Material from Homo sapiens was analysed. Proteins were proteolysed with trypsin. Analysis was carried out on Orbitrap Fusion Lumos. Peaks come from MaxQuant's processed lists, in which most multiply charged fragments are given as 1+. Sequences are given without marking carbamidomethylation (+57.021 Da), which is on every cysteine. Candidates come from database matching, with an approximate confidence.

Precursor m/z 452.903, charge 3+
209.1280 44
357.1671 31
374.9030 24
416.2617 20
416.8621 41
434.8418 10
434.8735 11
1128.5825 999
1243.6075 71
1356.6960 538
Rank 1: none found
Precursor neutral mass: 1355.687 Da